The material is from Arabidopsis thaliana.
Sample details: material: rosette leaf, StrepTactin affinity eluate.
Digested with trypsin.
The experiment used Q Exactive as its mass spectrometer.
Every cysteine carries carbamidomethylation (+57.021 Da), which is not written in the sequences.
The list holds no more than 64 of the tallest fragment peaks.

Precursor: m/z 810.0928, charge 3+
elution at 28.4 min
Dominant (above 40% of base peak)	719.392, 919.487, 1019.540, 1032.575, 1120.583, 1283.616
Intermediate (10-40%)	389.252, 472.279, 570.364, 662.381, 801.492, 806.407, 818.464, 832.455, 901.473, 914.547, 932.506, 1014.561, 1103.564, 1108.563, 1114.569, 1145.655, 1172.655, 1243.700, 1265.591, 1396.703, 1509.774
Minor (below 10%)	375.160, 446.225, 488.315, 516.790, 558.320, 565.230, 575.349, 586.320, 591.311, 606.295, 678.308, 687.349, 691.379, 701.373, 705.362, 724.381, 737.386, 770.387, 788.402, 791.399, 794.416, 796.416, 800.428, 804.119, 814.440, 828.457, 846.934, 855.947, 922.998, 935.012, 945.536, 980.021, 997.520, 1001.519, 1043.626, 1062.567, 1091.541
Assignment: TVDFKNTLLIM[Dioxidation]TSNVGSSVIEK, 90%
PTMs: dioxidation on M11 | Chemical formula: C105H178N26O37S | Calculated monoisotopic mass: 2427.2567 Da | Explained intensity: 73% | Bonds covered: 15 of 21 | Observed mass: 2427.257 Da
Peak identities: 488.315 (y4+), 575.349 (y5+), 662.381 (y6+), 719.392 (y7+), 818.464 (y8+), 932.506 (y9+), 1019.540 (y10+), 1120.583 (y11+), 1283.616 (y12+), 1396.703 (y13+), 1509.774 (y14+), 1114.569 (y20++), 591.311 (b5+), 705.362 (b6+), 806.407 (b7+), 919.487 (b8+), 1032.575 (b9+), 516.790 (b9++), 1145.655 (b10+), 558.320 (y5-NH3+), 701.373 (y7-H2O+), 1001.519 (y10-H2O+), 1103.564 (y11-NH3+), 1265.591 (y12-H2O+), 687.349 (b6-H2O+), 788.402 (b7-H2O+), 901.473 (b8-H2O+), 1014.561 (b9-H2O+), 846.934 (b15-NH3++)